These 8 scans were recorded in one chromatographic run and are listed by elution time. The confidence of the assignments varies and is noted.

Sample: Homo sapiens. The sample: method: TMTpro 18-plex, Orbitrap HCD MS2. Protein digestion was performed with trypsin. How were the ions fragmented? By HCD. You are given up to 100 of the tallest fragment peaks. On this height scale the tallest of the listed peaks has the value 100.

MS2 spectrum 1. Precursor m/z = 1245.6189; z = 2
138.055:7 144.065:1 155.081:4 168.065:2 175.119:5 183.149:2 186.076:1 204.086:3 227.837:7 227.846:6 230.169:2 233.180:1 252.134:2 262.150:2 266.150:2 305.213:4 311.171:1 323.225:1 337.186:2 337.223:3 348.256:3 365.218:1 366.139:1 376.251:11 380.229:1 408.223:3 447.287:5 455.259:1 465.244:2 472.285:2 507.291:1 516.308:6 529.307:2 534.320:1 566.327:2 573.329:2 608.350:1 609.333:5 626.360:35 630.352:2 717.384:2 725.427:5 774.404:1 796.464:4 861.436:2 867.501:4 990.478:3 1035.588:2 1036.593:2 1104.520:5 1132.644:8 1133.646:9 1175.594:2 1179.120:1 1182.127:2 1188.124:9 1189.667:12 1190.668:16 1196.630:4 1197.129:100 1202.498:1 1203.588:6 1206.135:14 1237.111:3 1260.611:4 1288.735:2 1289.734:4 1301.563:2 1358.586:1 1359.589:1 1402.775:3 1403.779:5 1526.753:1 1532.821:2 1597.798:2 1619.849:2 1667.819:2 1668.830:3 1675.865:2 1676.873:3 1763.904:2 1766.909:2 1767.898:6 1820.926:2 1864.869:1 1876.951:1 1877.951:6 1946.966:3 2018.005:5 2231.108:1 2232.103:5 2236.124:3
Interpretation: (+304.21)-AAS(+79.97)GGSGSENVGPPAAAVPGPLSR, 95%
Fragment annotation:
| m/z | ion |
|---|---|
| 175.119 | y1 |
| 252.134 | int(GPP) |
| 262.150 | y2 |
| 266.150 | int(PPA) |
| 305.213 | intact tag |
| 311.171 | int(PAAA) |
| 337.186 | int(PPAA) |
| 348.256 | a1 |
| 365.218 | int(PGPL) |
| 376.251 | b1 |
| 408.223 | int(PPAAA) |
| 447.287 | b2 |
| 455.259 | y4-NH3 |
| 472.285 | y4 |
| 507.291 | int(PPAAAV) |
| 516.308 | b3-H3PO4 |
| 529.307 | y5 |
| 573.329 | b4-H3PO4 |
| 608.350 | y6-H2O |
| 609.333 | y6-NH3 |
| 626.360 | y6 |
| 630.352 | b5-H3PO4 |
| 717.384 | b6-H3PO4 |
| 725.427 | y7 |
| 774.404 | b7-H3PO4 |
| 796.464 | y8 |
| 861.436 | b8-H3PO4 |
| 867.501 | y9 |
| 990.478 | b9-H3PO4 |
| 1035.588 | y11 |
| 1036.593 | y11 isotope |
| 1104.520 | b10-H3PO4 |
| 1132.644 | y12 |
| 1133.646 | y12 isotope |
| 1189.667 | y13 |
| 1190.668 | y13 isotope |
| 1196.630 | parent-H3PO4++ |
| 1202.498 | b10 |
| 1203.588 | b11-H3PO4 |
| 1237.111 | parent-NH3++ |
| 1260.611 | b12-H3PO4 |
| 1288.735 | y14 |
| 1289.734 | y14 isotope |
| 1301.563 | b11 |
| 1358.586 | b12 |
| 1359.589 | b12 isotope |
| 1402.775 | y15 |
| 1667.819 | b17-H3PO4 |
| 1668.830 | b17-H3PO4 isotope |
| 1675.865 | y18 |
| 1676.873 | y18 isotope |
| 1864.869 | b18 |
| 1876.951 | y21 |
| 2018.005 | b21-H3PO4 |

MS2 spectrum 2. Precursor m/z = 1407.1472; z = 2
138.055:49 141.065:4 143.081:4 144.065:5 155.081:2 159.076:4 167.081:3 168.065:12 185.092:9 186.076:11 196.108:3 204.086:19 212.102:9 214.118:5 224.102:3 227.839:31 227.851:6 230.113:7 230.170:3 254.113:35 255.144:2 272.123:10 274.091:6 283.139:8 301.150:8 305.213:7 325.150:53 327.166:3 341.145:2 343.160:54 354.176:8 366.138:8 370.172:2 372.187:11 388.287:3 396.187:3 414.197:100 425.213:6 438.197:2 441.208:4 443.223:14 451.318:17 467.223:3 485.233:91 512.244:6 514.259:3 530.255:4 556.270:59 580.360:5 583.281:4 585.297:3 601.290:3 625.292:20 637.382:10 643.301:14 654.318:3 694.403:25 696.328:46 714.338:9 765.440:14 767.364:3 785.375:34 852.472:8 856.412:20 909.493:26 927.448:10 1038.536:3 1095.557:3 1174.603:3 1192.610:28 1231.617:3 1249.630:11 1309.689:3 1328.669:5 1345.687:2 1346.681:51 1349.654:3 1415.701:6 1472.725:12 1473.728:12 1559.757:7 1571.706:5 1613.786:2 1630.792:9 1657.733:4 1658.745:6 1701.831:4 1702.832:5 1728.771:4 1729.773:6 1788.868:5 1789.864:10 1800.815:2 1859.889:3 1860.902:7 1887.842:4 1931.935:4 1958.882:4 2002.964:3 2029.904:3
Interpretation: (+42.01)-AASAAAASAAAASAASGS(+79.97)PGPGEGSAGGEK(+304.21), 98%
Fragment annotation:
| m/z | ion |
|---|---|
| 141.065 | int(AS-H2O) |
| 143.081 | int(AA) |
| 155.081 | int(PG) |
| 159.076 | int(AS) |
| 167.081 | b2-H2O |
| 185.092 | b2 |
| 212.102 | int(GPG) |
| 214.118 | int(AAA) |
| 230.113 | int(ASA) |
| 254.113 | b3-H2O |
| 272.123 | b3 |
| 301.150 | int(ASAA) |
| 305.213 | intact tag |
| 325.150 | b4-H2O |
| 341.145 | int(GPGE) |
| 343.160 | b4 |
| 396.187 | b5-H2O |
| 414.197 | b5 |
| 438.197 | int(PGPGE) |
| 451.318 | y1 |
| 467.223 | b6-H2O |
| 485.233 | b6 |
| 556.270 | b7 |
| 580.360 | y2 |
| 625.292 | b8-H2O |
| 637.382 | y3 |
| 643.301 | b8 |
| 694.403 | y4 |
| 696.328 | b9-H2O |
| 714.338 | b9 |
| 765.440 | y5 |
| 767.364 | b10-H2O |
| 785.375 | b10 |
| 852.472 | y6 |
| 856.412 | b11 |
| 909.493 | y7 |
| 927.448 | b12 |
| 1038.536 | y8 |
| 1095.557 | y9 |
| 1174.603 | y10-H2O |
| 1192.610 | y10 |
| 1231.617 | y11-H2O |
| 1249.630 | y11 |
| 1328.669 | y12-H2O |
| 1346.681 | y12 |
| 1415.701 | y13-H3PO4 |
| 1472.725 | y14-H3PO4 |
| 1473.728 | y14-H3PO4 isotope |
| 1559.757 | y15-H3PO4 |
| 1630.792 | y16-H3PO4 |
| 1657.733 | y15 |
| 1658.745 | y15 isotope |
| 1701.831 | y17-H3PO4 |
| 1702.832 | y17-H3PO4 isotope |
| 1728.771 | y16 |
| 1729.773 | y16 isotope |
| 1788.868 | y18-H3PO4 |
| 1789.864 | y18-H3PO4 isotope |
| 1859.889 | y19-H3PO4 |

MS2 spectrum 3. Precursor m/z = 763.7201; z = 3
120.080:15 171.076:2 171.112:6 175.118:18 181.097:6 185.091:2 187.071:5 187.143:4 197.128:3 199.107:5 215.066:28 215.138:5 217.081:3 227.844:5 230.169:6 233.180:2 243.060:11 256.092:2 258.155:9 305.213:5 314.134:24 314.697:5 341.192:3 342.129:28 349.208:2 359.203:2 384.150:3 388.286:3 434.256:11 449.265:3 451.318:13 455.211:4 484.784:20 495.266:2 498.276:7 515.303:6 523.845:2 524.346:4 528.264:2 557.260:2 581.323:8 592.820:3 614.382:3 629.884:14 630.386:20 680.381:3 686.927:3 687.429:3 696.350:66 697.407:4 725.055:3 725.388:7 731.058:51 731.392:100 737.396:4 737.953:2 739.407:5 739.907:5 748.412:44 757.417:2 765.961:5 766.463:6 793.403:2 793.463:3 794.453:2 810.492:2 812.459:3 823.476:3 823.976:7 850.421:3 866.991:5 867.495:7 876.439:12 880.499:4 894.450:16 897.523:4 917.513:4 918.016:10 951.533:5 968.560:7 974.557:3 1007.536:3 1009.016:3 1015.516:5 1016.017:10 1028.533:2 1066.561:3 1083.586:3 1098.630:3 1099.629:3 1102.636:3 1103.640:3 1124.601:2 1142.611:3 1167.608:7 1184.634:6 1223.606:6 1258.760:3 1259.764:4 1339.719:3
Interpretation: (+304.21)-EFDPTITDASLS(+79.97)LPSRR, 98%
Fragment annotation:
| m/z | ion |
|---|---|
| 120.080 | immonium F |
| 171.112 | int(PT-CO) |
| 175.118 | y1 |
| 181.097 | int(PT-H2O) |
| 185.091 | int(PS) |
| 187.071 | int(DA) |
| 187.143 | int(TI-CO) |
| 197.128 | int(TI-H2O) |
| 199.107 | int(PT) |
| 215.138 | int(TI) |
| 217.081 | int(TD) |
| 258.155 | y4++ |
| 305.213 | intact tag |
| 314.134 | int(DPT) |
| 314.697 | y5++ |
| 341.192 | int(PSR) |
| 349.208 | y6-H3PO4++ |
| 434.256 | b1 |
| 449.265 | y8-H3PO4++ |
| 484.784 | y9-H3PO4++ |
| 498.276 | y4-NH3 |
| 515.303 | y4 |
| 528.264 | int(PTITD) |
| 581.323 | b2 |
| 592.820 | y11-H3PO4++ |
| 696.350 | b3 |
| 697.407 | y6-H3PO4 |
| 731.058 | parent-H3PO4+++ |
| 731.392 | parent-H3PO4+++ isotope |
| 748.412 | y14-H3PO4++ |
| 793.403 | b4 |
| 810.492 | y7-H3PO4 |
| 876.439 | b5-H2O |
| 894.450 | b5 |
| 897.523 | y8-H3PO4 |
| 968.560 | y9-H3PO4 |
| 1007.536 | b6 |
| 1083.586 | y10-H3PO4 |
| 1184.634 | y11-H3PO4 |
| 1223.606 | b8 |

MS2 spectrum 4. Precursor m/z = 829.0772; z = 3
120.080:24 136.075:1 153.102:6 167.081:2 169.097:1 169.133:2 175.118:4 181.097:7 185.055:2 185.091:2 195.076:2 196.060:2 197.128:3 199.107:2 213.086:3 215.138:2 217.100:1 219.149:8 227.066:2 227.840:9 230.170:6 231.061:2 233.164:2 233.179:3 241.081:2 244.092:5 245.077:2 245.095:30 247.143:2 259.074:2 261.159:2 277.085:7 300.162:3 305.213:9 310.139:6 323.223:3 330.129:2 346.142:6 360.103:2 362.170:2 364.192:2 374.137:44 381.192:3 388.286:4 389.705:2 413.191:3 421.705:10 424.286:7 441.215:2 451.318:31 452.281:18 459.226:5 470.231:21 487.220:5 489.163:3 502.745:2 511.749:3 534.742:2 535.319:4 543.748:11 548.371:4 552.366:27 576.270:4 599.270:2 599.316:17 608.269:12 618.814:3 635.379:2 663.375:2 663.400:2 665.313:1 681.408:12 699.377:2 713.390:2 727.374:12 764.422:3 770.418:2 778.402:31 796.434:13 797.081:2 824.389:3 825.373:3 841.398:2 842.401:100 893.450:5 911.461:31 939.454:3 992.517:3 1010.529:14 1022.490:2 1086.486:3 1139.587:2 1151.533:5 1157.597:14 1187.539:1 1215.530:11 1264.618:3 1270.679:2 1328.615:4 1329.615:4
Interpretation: (+304.21)-FM(+15.99)QDPM(+15.99)EIFVDDETK(+304.21), 99%
Fragment annotation:
| m/z | ion |
|---|---|
| 120.080 | immonium F |
| 185.091 | int(DP-CO) |
| 213.086 | int(DP) |
| 217.100 | int(PM(+15.99)-CO) |
| 219.149 | int(FV-CO) |
| 227.066 | int(DE-H2O) |
| 231.061 | int(DD) |
| 233.164 | int(IF-CO) |
| 244.092 | int(QD) |
| 245.077 | int(DE) |
| 245.095 | int(PM(+15.99)) |
| 247.143 | int(FV) |
| 259.074 | int(M(+15.99)E-H2O) |
| 261.159 | int(IF) |
| 277.085 | int(M(+15.99)E) |
| 305.213 | intact tag |
| 330.129 | int(VDD) |
| 360.103 | int(DDE) |
| 362.170 | int(FVD) |
| 374.137 | int(PM(+15.99)E) |
| 424.286 | a1 |
| 451.318 | y1 |
| 452.281 | b1 |
| 487.220 | int(PM(+15.99)EI) |
| 489.163 | int(DPM(+15.99)E) |
| 535.319 | b2-CH4SO |
| 552.366 | y2 |
| 599.316 | b2 |
| 663.375 | b3-CH4SO |
| 663.400 | y3-H2O |
| 681.408 | y3 |
| 699.377 | a3 |
| 727.374 | b3 |
| 778.402 | b4-CH4SO |
| 796.434 | y4 |
| 824.389 | b4-H2O |
| 825.373 | b4-NH3 |
| 842.401 | b4 |
| 893.450 | y5-H2O |
| 911.461 | y5 |
| 939.454 | b5 |
| 992.517 | y6-H2O |
| 1010.529 | y6 |
| 1022.490 | b6-CH4SO |
| 1086.486 | b6 |
| 1139.587 | y7-H2O |
| 1151.533 | b7-CH4SO |
| 1157.597 | y7 |
| 1187.539 | a7 |
| 1215.530 | b7 |
| 1264.618 | b8-CH4SO |
| 1270.679 | y8 |
| 1328.615 | b8 |
| 1329.615 | b8 isotope |

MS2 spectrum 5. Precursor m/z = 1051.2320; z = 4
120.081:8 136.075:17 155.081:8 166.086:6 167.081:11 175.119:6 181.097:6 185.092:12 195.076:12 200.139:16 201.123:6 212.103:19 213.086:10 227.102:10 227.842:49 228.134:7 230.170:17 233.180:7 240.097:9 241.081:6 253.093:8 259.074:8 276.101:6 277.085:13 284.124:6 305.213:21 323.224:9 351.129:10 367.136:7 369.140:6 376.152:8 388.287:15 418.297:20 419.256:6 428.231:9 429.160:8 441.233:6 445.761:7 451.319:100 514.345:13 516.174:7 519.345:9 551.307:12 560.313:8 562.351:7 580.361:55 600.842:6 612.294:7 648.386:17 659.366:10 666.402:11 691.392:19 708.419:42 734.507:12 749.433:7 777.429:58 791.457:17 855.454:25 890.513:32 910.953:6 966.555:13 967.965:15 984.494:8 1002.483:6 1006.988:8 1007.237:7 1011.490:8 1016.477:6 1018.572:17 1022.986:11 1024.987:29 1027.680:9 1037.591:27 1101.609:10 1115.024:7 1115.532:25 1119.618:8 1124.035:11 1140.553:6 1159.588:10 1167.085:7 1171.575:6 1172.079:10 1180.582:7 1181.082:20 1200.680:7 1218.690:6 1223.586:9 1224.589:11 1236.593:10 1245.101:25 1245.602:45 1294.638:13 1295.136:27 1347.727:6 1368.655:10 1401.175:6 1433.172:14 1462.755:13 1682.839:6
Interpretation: (+304.21)-LTEELQTVENGYHDNPTLEVM(+15.99)ETS(+79.97)SEM(+15.99)QEK(+304.21), 40%; else (+304.21)-LTEELQTVENGYHDNPTLEVM(+15.99)ETSS(+79.97)EM(+15.99)QEK(+304.21), 30%; else (+304.21)-LTEELQTVENGYHDNPT(+79.97)LEVM(+15.99)ETSSEM(+15.99)QEK(+304.21), 10%; else (+304.21)-LTEELQTVENGYHDNPTLEVM(+15.99)ET(+79.97)SSEM(+15.99)QEK(+304.21), 5%
The peaks do not settle the modification site.
Fragment annotation (top candidate):
| m/z | ion |
|---|---|
| 136.075 | immonium Y |
| 305.213 | intact tag |
| 367.136 | int(HDN) |
| 376.152 | int(EVM(+15.99)) |
| 418.297 | b1 |
| 428.231 | y4++ |
| 441.233 | int(PTLE) |
| 451.319 | y1 |
| 519.345 | b2 |
| 562.351 | y2-H2O |
| 580.361 | y2 |
| 648.386 | b3 |
| 691.392 | y3-NH3 |
| 708.419 | y3 |
| 749.433 | a4 |
| 777.429 | b4 |
| 791.457 | y4-CH4SO |
| 855.454 | y4 |
| 890.513 | b5 |
| 984.494 | y5 |
| 1018.572 | b6 |
| 1101.609 | b7-H2O |
| 1115.024 | b17-NH3++ |
| 1119.618 | b7 |
| 1140.553 | y7-H3PO4 |
| 1171.575 | b18-NH3++ |
| 1172.079 | b18-NH3++ isotope |
| 1200.680 | b8-H2O |
| 1218.690 | b8 |
| 1347.727 | b9 |

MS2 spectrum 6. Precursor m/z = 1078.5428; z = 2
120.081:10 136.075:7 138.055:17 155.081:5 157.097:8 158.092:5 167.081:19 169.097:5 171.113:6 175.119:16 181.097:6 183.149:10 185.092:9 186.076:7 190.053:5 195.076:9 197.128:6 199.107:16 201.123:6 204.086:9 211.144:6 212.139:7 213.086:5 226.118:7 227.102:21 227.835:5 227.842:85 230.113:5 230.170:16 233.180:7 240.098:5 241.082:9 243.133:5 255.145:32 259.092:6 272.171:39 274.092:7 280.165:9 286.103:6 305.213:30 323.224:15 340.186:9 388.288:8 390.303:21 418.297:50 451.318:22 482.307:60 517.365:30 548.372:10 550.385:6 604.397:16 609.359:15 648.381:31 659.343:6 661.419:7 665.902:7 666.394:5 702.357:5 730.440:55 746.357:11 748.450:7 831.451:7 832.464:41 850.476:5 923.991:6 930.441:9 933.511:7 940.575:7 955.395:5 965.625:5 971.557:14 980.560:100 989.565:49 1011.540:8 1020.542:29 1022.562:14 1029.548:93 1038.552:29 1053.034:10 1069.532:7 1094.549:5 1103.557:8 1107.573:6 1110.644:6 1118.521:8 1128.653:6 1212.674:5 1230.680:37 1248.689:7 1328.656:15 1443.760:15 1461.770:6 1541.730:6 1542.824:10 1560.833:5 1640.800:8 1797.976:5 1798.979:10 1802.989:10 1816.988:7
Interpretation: (+304.21)-IVSGS(+79.97)PISTPSPS(+79.97)PLPR, 85%; else (+304.21)-IVSGS(+79.97)PISTPS(+79.97)PSPLPR, 10%
The peaks do not settle the modification site.
Fragment annotation (top candidate):
| m/z | ion |
|---|---|
| 157.097 | int(PS-CO) |
| 158.092 | y1-NH3 |
| 167.081 | int(PS-H2O) |
| 171.113 | int(TP-CO) |
| 175.119 | y1 |
| 181.097 | int(TP-H2O) |
| 183.149 | int(PI-CO) |
| 185.092 | int(PS) |
| 199.107 | int(TP) |
| 201.123 | int(IS) |
| 211.144 | int(PI) |
| 255.145 | y2-NH3 |
| 272.171 | y2 |
| 305.213 | intact tag |
| 390.303 | a1 |
| 418.297 | b1 |
| 482.307 | y4 |
| 517.365 | b2 |
| 604.397 | b3 |
| 648.381 | y6-H3PO4 |
| 661.419 | b4 |
| 730.440 | b5-H3PO4 |
| 746.357 | y6 |
| 832.464 | y8-H3PO4 |
| 930.441 | y8 |
| 933.511 | y9-H3PO4 |
| 940.575 | b7-H3PO4 |
| 1020.542 | b7-H2O |
| 1029.548 | parent-H3PO4++ |
| 1038.552 | b7 |
| 1069.532 | parent-H2O++ |
| 1107.573 | b8-H2O |
| 1118.521 | y10 |
| 1128.653 | b9-H3PO4 |
| 1230.680 | y12-H3PO4 |
| 1328.656 | y12 |
| 1541.730 | y15-H3PO4 |
| 1640.800 | y16-H3PO4 |

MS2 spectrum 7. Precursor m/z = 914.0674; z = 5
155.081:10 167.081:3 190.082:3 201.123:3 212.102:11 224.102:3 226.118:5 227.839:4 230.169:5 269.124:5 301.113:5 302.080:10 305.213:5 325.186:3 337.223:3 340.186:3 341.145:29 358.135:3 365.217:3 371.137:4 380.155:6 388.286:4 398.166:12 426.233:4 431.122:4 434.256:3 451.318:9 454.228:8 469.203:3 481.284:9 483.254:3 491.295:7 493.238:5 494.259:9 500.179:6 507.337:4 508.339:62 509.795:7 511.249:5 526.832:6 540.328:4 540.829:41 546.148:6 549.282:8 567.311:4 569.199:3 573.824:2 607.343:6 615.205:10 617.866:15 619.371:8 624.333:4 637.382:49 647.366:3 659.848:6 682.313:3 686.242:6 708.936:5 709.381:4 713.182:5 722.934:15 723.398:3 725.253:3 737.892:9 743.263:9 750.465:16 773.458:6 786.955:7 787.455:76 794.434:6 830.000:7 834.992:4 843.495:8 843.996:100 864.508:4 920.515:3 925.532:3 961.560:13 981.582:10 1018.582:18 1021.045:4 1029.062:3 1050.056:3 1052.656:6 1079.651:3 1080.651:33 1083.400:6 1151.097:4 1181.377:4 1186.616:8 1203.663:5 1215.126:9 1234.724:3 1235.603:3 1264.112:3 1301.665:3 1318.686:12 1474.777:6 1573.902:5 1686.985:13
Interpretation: (+304.21)-EDK(+304.21)VPGPLEIPS(+79.97)GM(+15.99)EDAGPGADIIGVNGQGPNLEGK(+304.21), 99%
Fragment annotation:
| m/z | ion |
|---|---|
| 155.081 | int(PG) |
| 212.102 | int(PN) |
| 226.118 | int(AGP) |
| 269.124 | int(GPN) |
| 305.213 | intact tag |
| 325.186 | int(PNL) |
| 340.186 | int(PLE) |
| 341.145 | int(DAGP) |
| 365.217 | int(PGPL) |
| 434.256 | b1 |
| 451.318 | y1 |
| 454.228 | int(PNLE) |
| 481.284 | y6++ |
| 491.295 | b3++ |
| 494.259 | int(PGPLE) |
| 508.339 | y2 |
| 509.795 | y7++ |
| 511.249 | int(PNLEG) |
| 540.829 | b4++ |
| 549.282 | b2 |
| 567.311 | int(PGADII) |
| 573.824 | y8++ |
| 607.343 | int(PGPLEI) |
| 617.866 | b6++ |
| 619.371 | y3-H2O |
| 637.382 | y3 |
| 713.182 | int(PS(+79.97)GM(+15.99)ED) |
| 722.934 | b8++ |
| 750.465 | y4 |
| 787.455 | b9++ |
| 834.992 | b10-H2O++ |
| 843.996 | b10++ |
| 864.508 | y5 |
| 961.560 | y6 |
| 981.582 | b3 |
| 1018.582 | y7 |
| 1029.062 | b14-H3PO4++ |
| 1052.656 | a4 |
| 1080.651 | b4 |
| 1151.097 | b16-H3PO4++ |
| 1203.663 | y9 |
| 1215.126 | b18-H3PO4++ |
| 1234.724 | b6 |
| 1235.603 | b17++ |
| 1264.112 | b18++ |
| 1573.902 | b9 |
| 1686.985 | b10 |

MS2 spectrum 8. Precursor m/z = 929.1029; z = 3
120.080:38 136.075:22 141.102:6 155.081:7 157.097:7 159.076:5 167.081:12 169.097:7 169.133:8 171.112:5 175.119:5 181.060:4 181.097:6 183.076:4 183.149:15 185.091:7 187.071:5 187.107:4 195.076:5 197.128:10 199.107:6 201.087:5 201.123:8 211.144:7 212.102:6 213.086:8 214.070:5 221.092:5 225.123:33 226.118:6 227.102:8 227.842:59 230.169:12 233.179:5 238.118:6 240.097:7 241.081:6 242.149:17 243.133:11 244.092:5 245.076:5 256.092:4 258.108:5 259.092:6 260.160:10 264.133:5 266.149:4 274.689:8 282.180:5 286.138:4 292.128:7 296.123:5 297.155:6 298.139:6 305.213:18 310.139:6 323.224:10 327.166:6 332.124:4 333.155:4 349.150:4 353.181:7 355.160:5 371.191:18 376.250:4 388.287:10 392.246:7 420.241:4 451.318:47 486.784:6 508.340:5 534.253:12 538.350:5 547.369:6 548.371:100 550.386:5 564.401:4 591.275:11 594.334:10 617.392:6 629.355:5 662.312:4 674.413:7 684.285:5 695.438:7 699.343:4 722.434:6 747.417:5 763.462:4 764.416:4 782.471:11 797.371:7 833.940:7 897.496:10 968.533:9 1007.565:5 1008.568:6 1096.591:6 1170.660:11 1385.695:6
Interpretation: (+42.01)-SLQYGAEETPLAGS(+79.97)YGAADSFPK(+304.21), 70%; else (+42.01)-SLQYGAEET(+79.97)PLAGSYGAADSFPK(+304.21), 25%
The peaks do not settle the modification site.
Fragment annotation (top candidate):
| m/z | ion |
|---|---|
| 120.080 | immonium F |
| 136.075 | immonium Y |
| 225.123 | b2-H2O |
| 240.097 | int(GAE-H2O) |
| 242.149 | int(LAG) |
| 243.133 | b2 |
| 258.108 | int(GAE) |
| 274.689 | y2++ |
| 282.180 | int(PLA) |
| 292.128 | int(YGA) |
| 305.213 | intact tag |
| 349.150 | int(QYG) |
| 353.181 | b3-H2O |
| 371.191 | b3 |
| 451.318 | y1 |
| 534.253 | b4 |
| 548.371 | y2 |
| 591.275 | b5 |
| 662.312 | b6 |
| 695.438 | y3 |
| 782.471 | y4 |
| 833.940 | y14-H3PO4++ |
| 897.496 | y5 |
| 968.533 | y6 |
| 1096.591 | y8 |
| 1385.695 | y11-H3PO4 |